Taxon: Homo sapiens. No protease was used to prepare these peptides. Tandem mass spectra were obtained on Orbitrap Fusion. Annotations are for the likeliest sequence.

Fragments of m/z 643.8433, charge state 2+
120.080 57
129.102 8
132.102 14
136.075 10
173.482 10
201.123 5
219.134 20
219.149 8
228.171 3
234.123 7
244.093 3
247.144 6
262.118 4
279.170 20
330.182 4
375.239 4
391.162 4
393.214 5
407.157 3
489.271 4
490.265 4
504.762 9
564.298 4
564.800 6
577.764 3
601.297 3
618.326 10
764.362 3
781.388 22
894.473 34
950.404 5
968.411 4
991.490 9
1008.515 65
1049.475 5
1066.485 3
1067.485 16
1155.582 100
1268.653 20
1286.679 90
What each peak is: y1 = 132.102 | y2 = 279.170 | y3 = 393.214 | b2 = 228.171 | b3 = 375.239 | b4 = 490.265 | b5 = 618.326 | b6 = 781.388 | b7 = 894.473 | b8 = 1008.515 | b8(2+) = 504.762 | b9 = 1155.582 | y4-NH3 = 489.271 | b5-NH3 = 601.297 | b6-NH3 = 764.362 | b8-NH3 = 991.490 | p = 1286.679 | int VF-CO = 219.149 | int NF-CO = 234.123 | int DQ = 244.093 | int VF = 247.144 | int NF = 262.118 | int FDQ = 391.162 | int DQY = 407.157 | imm F = 120.080 | imm Y = 136.075
Proposed peptide: KVFDQYLNFI
Match probability: 99%
Modifications: none
Formula: C63H91N13O16
Theoretical neutral mass: 1285.6707 Da
Matched intensity: 82%
Backbone bonds with an ion: 8 of 9
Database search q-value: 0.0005
Order not shown by the fragments: K1-V2